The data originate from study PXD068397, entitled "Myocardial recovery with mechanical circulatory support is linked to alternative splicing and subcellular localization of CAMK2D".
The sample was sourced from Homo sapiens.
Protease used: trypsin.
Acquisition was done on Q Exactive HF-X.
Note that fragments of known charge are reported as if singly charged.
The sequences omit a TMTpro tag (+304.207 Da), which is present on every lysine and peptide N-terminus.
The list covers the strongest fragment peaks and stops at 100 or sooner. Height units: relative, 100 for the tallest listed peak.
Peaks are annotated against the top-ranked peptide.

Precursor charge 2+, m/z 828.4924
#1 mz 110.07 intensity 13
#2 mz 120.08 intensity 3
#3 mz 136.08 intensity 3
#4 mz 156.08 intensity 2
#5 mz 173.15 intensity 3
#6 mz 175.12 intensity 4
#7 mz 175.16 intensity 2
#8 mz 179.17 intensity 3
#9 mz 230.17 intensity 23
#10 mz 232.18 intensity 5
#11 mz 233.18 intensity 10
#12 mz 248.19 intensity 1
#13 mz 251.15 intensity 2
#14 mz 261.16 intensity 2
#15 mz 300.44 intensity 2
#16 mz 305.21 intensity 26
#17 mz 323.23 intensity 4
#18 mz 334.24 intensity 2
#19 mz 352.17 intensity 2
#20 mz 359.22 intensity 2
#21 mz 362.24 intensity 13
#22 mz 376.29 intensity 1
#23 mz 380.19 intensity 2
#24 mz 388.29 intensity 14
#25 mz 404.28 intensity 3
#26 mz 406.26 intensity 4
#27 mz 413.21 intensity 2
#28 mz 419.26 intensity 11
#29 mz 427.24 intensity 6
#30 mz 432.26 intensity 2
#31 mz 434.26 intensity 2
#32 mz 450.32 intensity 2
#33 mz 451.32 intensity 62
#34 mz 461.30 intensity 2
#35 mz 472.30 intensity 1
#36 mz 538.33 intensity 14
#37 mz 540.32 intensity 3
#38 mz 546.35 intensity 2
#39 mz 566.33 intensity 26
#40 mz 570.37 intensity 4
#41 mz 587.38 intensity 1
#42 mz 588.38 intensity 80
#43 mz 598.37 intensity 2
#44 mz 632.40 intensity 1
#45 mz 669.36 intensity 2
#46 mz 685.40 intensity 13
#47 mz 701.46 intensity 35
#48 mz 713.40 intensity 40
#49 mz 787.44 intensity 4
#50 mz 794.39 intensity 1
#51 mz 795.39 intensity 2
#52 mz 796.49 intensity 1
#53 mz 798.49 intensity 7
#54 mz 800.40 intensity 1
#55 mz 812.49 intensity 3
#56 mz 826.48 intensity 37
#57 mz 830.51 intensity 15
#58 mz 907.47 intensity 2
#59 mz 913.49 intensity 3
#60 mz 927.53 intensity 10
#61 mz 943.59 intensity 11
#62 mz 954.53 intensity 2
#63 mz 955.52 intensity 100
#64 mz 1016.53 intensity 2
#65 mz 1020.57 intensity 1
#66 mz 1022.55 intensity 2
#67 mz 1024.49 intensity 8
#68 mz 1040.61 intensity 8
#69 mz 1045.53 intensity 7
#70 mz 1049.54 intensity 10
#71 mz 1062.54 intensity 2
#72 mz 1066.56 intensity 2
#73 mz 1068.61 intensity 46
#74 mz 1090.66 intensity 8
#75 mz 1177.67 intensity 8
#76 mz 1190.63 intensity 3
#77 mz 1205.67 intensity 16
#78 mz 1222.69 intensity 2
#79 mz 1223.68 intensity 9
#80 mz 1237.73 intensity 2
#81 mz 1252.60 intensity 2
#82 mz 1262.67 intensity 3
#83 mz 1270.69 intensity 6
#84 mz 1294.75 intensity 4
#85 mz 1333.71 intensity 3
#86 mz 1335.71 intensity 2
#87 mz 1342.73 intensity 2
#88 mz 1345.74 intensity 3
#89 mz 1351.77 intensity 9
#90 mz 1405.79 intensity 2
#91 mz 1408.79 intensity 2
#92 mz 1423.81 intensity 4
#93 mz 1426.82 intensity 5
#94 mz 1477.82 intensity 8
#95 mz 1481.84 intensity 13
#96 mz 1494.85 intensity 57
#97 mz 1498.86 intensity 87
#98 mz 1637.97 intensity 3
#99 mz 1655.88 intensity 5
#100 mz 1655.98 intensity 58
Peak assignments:
451.32 y1
588.38 y2
701.46 y3
830.51 y4
943.59 y5
472.30 y5(2+)
1090.66 y6
1237.73 y7
1294.75 y8
362.24 b1
419.26 b2
566.33 b3
713.40 b4
826.48 b5
955.52 b6
1068.61 b7
1205.67 b8
570.37 y2-H2O
812.49 y4-H2O
334.24 a1
538.33 a3
685.40 a4
798.49 a5
927.53 a6
1040.61 a7
1177.67 a8
1655.98 parent
251.15 int(IH)
261.16 int(FL)
352.17 int(GFF)
380.19 int(EIH)
110.07 H immonium
120.08 F immonium
305.21 cleaved tag
Ranked matches:
1. GGFFLEIHK: confident
Elemental formula: C67[13C]14H124N14[15N]4O18
Theoretical neutral mass: 1654.9692 Da
Precursor mass error: +0.6 ppm
Organism: Homo sapiens